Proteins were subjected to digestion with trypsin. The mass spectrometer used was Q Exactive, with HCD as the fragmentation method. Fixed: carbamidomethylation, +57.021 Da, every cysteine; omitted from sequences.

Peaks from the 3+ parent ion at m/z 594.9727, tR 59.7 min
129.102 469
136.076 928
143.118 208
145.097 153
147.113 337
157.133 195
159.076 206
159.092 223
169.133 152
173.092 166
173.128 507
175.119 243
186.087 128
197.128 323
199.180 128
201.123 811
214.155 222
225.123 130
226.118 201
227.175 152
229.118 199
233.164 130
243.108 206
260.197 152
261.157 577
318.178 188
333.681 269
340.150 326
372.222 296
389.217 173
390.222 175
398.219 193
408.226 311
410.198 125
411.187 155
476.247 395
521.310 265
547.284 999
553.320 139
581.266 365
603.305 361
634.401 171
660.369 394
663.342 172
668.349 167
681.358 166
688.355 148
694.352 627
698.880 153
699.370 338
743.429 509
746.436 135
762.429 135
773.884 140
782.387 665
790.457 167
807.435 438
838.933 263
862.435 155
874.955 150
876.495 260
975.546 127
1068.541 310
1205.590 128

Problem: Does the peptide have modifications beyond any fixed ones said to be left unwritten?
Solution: No modifications to list.

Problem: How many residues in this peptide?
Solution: It contains 16 residues.

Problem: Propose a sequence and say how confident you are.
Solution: DINKEVYNFLASAGNK
Probability correct: 99%

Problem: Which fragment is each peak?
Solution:
129.102,y1-H2O
136.076,imm. Y
147.113,y1
201.123,a2
229.118,b2
243.108,int(AGN)
261.157,y2
318.178,y3
389.217,y4
476.247,y5
547.284,y6
660.369,y7
681.358,b6-H2O
699.370,b6
807.435,y8
862.435,b7